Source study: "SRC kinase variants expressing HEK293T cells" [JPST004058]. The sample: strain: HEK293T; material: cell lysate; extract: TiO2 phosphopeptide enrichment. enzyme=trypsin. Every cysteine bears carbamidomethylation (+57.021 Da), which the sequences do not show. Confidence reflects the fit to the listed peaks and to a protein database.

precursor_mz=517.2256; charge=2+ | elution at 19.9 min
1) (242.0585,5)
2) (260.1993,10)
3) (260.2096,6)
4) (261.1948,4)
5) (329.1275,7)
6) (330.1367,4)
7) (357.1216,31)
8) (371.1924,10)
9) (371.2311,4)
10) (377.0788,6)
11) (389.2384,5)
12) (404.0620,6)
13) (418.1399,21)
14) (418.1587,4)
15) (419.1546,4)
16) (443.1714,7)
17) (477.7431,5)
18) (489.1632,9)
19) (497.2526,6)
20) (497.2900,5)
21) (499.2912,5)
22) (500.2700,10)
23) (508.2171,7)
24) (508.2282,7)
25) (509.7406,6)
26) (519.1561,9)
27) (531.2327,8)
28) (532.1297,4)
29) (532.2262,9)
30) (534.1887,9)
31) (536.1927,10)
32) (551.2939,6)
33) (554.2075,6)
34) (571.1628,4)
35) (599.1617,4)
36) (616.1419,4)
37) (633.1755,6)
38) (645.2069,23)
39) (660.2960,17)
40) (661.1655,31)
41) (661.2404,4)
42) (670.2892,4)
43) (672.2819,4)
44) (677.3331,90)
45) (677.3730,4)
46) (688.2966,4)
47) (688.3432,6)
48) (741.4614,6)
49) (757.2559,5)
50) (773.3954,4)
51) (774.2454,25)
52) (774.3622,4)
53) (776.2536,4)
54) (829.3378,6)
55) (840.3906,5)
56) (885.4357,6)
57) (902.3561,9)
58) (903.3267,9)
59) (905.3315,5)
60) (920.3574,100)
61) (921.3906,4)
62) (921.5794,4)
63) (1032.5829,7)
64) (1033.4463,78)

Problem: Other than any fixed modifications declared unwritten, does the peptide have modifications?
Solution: Yes; phosphorylation on Y2.

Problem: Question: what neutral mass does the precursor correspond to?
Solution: (m/z − 1.00728) × 2 = 1032.437 Da.

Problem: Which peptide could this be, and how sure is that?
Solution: LY(+79.97)CQELK
Match confidence: probable, 90%
Runners-up: nothing close

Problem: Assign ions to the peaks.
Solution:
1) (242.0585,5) ?
2) (260.1993,10) y2
3) (260.2096,6) ?
4) (261.1948,4) ?
5) (329.1275,7) a2
6) (330.1367,4) ?
7) (357.1216,31) b2
8) (371.1924,10) internal QEL
9) (371.2311,4) y3-18
10) (377.0788,6) ?
11) (389.2384,5) y3
12) (404.0620,6) ?
13) (418.1399,21) internal CQE
14) (418.1587,4) ?
15) (419.1546,4) ?
16) (443.1714,7) ?
17) (477.7431,5) ?
18) (489.1632,9) a3
19) (497.2526,6) ?
20) (497.2900,5) ?
21) (499.2912,5) y4-18
22) (500.2700,10) y4-17
23) (508.2171,7) precursor-18(2+)
24) (508.2282,7) ?
25) (509.7406,6) ?
26) (519.1561,9) ?
27) (531.2327,8) ?
28) (532.1297,4) internal Y(+79.97)CQ
29) (532.2262,9) ?
30) (534.1887,9) ?
31) (536.1927,10) ?
32) (551.2939,6) ?
33) (554.2075,6) ?
34) (571.1628,4) ?
35) (599.1617,4) ?
36) (616.1419,4) ?
37) (633.1755,6) ?
38) (645.2069,23) b4
39) (660.2960,17) y5-17
40) (661.1655,31) internal Y(+79.97)CQE
41) (661.2404,4) ?
42) (670.2892,4) ?
43) (672.2819,4) ?
44) (677.3331,90) y5
45) (677.3730,4) ?
46) (688.2966,4) ?
47) (688.3432,6) ?
48) (741.4614,6) ?
49) (757.2559,5) ?
50) (773.3954,4) ?
51) (774.2454,25) b5
52) (774.3622,4) ?
53) (776.2536,4) ?
54) (829.3378,6) ?
55) (840.3906,5) ?
56) (885.4357,6) ?
57) (902.3561,9) y6-18
58) (903.3267,9) y6-17
59) (905.3315,5) ?
60) (920.3574,100) y6
61) (921.3906,4) ?
62) (921.5794,4) ?
63) (1032.5829,7) ?
64) (1033.4463,78) precursor

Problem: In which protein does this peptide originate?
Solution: Guanine nucleotide-binding protein-like 3 (GNL3, Q9BVP2), residues 129 to 135.

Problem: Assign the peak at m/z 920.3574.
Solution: That peak, m/z 920.3574, is y6: the last 6 residues (YCQELK), charge 1+.

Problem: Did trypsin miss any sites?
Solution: It has none.

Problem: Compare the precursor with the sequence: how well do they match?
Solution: +1.5 ppm, based on a calculated m/z of 517.2248.